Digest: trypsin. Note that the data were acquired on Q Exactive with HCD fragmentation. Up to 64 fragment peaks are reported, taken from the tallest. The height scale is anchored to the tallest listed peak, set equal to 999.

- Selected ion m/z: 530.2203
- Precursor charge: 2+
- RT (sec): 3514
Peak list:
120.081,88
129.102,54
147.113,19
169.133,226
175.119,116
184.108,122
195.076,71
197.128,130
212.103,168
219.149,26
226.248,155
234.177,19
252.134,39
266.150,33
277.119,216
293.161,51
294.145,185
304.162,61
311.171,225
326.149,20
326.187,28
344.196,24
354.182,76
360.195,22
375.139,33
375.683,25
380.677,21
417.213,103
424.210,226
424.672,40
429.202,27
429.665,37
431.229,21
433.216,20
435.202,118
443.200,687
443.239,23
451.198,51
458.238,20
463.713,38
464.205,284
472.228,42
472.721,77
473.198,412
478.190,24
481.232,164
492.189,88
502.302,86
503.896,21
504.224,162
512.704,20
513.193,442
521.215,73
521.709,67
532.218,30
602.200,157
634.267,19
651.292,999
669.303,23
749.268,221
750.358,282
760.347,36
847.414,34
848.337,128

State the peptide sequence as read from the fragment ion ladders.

From precursor m/z 530.2203 and charge 2+, the neutral mass comes to 1058.426 Da.

y series, read from the C-terminus, starting from water plus a proton (19.018):
y1 175.119: +156.101 = R
y2 304.162: +129.043 = E
y3 435.202: +131.040 = M
y4 602.200: +166.998 = S(+79.97)
y5 749.268: +147.068 = F
y6 848.337: +99.069 = V
Final y -> MH+: 211.10 = a mass that would fit N + P

Start at 1.007 (a proton) and follow the b series from the N-terminus:
b2 212.103: +211.096 = a mass that would fit N + P
b3 311.171: +99.068 = V
b4 458.238: +147.067 = F

Together the steps give [gap 211.096]VFS[Phospho]MER, with each open stretch written as its mass.

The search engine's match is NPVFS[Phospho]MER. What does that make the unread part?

211.096 = NP (calculated 211.096)
The whole peptide comes to 1058.426 Da, against 1058.426 measured.

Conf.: 99%
Fragment ions:
m/z 651.292: y5-H3PO4
m/z 473.198: y7++
m/z 750.358: y6-H3PO4
m/z 424.210: y7-H3PO4++
m/z 169.133: internal-PV-CO
m/z 311.171: b3
m/z 749.268: y5
m/z 294.145: b3-NH3
m/z 212.103: b2
m/z 481.232: p-H3PO4++
m/z 504.224: y4-H3PO4
m/z 602.200: y4
m/z 197.128: internal-PV
m/z 848.337: y6
m/z 184.108: a2
m/z 435.202: y3
m/z 175.119: y1
m/z 120.081: immonium F
m/z 521.215: p-H2O++
m/z 195.076: b2-NH3
m/z 521.709: p-NH3++
m/z 304.162: y2
m/z 293.161: b3-H2O
m/z 424.672: y6++
m/z 847.414: y7-H3PO4
m/z 375.139: y5++
m/z 375.683: y6-H3PO4++
m/z 344.196: internal-PVF
m/z 326.149: y5-H3PO4++
m/z 458.238: b4